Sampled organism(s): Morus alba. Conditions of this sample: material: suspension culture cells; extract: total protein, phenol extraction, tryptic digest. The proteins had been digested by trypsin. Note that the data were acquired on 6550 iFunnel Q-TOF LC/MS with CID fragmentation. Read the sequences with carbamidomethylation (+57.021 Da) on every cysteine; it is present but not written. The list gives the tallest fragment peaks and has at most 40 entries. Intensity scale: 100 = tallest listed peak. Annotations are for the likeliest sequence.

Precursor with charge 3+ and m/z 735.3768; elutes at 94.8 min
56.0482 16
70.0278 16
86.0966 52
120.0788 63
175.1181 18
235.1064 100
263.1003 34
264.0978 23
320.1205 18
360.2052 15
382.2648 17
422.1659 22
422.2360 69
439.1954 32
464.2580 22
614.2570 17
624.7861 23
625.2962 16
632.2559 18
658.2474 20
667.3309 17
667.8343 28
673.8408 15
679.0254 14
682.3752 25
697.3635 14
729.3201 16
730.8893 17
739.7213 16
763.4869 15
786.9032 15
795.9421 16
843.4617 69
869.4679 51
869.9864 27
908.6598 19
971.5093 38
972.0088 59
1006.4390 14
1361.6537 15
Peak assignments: 175.12 [y1 +R] | 843.46 [y7] | 422.24 [y7²⁺] | 682.38 [y12²⁺] | 795.94 [y14²⁺ +QV] | 869.47 [y15²⁺ +F] | 971.51 [y17²⁺ +GF] | 263.10 [b2 +DF] | 320.12 [b3 +G] | 614.26 [b5 +FF] | 624.79 [b11²⁺] | 1361.65 [b12 +I] | 235.11 [a2] | 86.10 [L/I immonium] | 120.08 [F immonium] | 972.01 [y17²⁺+i]
ID: DFGFFQVVNHGIPLETLDR - 90%
Modifications: none
Calculated mass: 2203.1062 Da
Error: +1.1 ppm
Protein match: 1-aminocyclopropane-1-carboxylate oxidase-1-like protein (L484_004435, W9S808)
Position in protein: 83-101
Observed mass: 2203.109 Da
Residues the ladder does not order: D1-F2, Q6-V7, V8-G11, P13-D18